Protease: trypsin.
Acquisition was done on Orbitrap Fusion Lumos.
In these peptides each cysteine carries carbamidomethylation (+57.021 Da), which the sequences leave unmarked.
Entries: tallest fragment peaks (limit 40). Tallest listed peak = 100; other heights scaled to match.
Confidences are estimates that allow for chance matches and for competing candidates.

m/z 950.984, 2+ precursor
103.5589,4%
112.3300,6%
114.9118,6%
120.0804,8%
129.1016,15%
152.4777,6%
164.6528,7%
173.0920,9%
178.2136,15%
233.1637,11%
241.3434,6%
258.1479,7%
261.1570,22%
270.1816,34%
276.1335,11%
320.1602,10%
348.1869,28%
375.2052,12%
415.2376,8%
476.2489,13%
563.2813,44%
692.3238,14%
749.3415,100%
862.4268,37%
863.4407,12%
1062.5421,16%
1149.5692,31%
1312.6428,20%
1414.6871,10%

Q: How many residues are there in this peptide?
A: Number of residues: 19.

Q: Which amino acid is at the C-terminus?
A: Residue: lysine (K).

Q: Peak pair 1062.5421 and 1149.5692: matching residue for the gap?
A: Measured gap 87.0271 versus residue mass 87.0320: a match to serine (S).

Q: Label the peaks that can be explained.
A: y8 = 749.34 | y6 = 563.28 | y9 = 862.43 | b3 = 270.18 | y12 = 1149.57 | y4 = 348.19 | y3 = 261.16 | y13 = 1312.64 | y11 = 1062.54 | a2 = 129.10 | y7 = 692.32 | y5 = 476.25 | int(FAT) = 320.16 | int(AT) = 173.09 | imm F = 120.08

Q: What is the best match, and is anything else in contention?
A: GVIFATYSSLIGESQSGGK
Confidence: 99%

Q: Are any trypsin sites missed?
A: None present.

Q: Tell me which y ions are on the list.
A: y3, y4, y5, y6, y7, y8, y9, y11, y12 and y13.

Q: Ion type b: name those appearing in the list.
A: b3.